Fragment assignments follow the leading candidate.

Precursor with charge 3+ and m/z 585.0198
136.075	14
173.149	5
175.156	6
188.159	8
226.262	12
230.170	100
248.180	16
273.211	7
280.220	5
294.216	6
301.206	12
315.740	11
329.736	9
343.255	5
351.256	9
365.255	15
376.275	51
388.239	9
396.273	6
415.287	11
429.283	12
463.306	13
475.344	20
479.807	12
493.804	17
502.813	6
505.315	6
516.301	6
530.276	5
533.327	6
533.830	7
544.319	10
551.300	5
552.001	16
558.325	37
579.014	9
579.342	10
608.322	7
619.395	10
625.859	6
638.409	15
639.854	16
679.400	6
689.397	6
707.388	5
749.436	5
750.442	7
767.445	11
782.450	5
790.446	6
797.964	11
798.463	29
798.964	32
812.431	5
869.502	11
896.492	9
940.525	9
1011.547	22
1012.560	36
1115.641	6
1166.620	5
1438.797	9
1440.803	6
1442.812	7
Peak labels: imm Y = 136.075, cleaved tag = 230.170, b1^2 = 294.216, b2^2 = 329.736, b3^2 = 365.255, y1 = 376.275, b4^2 = 429.283, y2 = 475.344, b5^2 = 493.804, b6^2 = 558.325, precursor-H2O^3 = 579.014, precursor-NH3^3 = 579.342, y3 = 638.409, b7^2 = 639.854, b8^2 = 689.397, y4-H2O = 749.436, y4 = 767.445, y5 = 896.492, b6 = 1115.641, y8 = 1166.620
Shortlist:
1. (+229.16)-K(+229.16)AAQEEYVK(+229.16) | very strong, 99%
Modifications: a TMT 6/10/11-plex tag on the N-terminus, a TMT 6/10/11-plex tag on K1 and a TMT 6/10/11-plex tag on K9 | Elemental formula: C71[13C]12H136N15[15N]3O22 | Calculated mass: 1752.0390 Da | Precursor error: -0.8 ppm | Explained intensity: 46% | Cleavages seen: 8 of 8 | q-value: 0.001 | From protein: Fructose-bisphosphate aldolase A (ALDOA, P04075) | Organism: Homo sapiens | Order not shown by the fragments: none

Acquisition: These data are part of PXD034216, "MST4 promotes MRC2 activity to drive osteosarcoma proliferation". The sample under study is from Homo sapiens. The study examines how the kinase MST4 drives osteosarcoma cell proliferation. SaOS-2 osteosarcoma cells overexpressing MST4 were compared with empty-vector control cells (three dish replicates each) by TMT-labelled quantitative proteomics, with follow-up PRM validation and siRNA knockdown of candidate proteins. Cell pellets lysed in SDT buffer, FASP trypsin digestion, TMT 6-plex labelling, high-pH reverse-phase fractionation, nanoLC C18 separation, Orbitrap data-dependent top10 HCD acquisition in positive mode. Sample conditions: strain: SaOS-2; material: osteosarcoma cells; tmt mix: MST4 overexpression and empty vector control, three replicates each. Digestion of the proteins employed trypsin. How were the spectra acquired? On Orbitrap Fusion, using HCD.